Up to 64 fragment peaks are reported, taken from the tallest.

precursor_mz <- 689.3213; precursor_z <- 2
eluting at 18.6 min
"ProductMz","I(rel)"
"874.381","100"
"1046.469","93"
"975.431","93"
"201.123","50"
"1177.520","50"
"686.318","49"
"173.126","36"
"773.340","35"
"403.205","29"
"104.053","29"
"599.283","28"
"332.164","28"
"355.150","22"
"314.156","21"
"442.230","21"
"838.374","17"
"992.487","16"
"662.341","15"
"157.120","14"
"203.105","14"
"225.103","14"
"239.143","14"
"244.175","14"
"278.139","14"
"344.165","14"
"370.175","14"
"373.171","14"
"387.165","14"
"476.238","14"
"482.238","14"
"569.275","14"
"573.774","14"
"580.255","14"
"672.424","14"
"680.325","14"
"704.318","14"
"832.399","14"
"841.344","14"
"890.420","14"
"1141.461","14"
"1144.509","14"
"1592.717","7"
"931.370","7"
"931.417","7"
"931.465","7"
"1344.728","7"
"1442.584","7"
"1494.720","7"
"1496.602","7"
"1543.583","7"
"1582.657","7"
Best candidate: SLMATTSSSSSYR
Posterior probability: 0.99
Chemical formula: C55H92N16O23S | Monoisotopic mass: 1376.6242 Da | Mass error: +2.8 ppm | Backbone bonds with an ion: 7 of 12 | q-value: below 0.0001 | Measured neutral mass: 1376.628 Da
Ions assigned: [(599.283, "y(5)"), (686.318, "y(6)"), (773.340, "y(7)"), (874.381, "y(8)"), (975.431, "y(9)"), (1046.469, "y(10)"), (1177.520, "y(11)"), (201.123, "b(2)"), (332.164, "b(3)"), (403.205, "b(4)"), (580.255, "y(11)-H2O^2+"), (314.156, "b(3)-H2O"), (173.126, "a(2)"), (680.325, "parent-H2O^2+"), (104.053, "M immonium")]

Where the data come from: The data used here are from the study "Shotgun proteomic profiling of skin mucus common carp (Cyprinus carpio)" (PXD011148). In terms of species, the sample is from Cyprinus carpio. The study examines how common carp skin mucus proteins change after exposure to the ciliate parasite Ichthyophthirius multifiliis. Fish were exposed by cohabitation with naturally infected gourami, and their skin mucus was sampled at 1 and 9 days post-exposure, alongside non-exposed controls (3 fish per group). The sample: material: skin mucus; treatment: Ichthyophthirius multifiliis exposure by cohabitation; time: 1 day post-exposure; group: exposed 1 day. The peptides come from proteins digested with trypsin. MS used: TripleTOF 5600.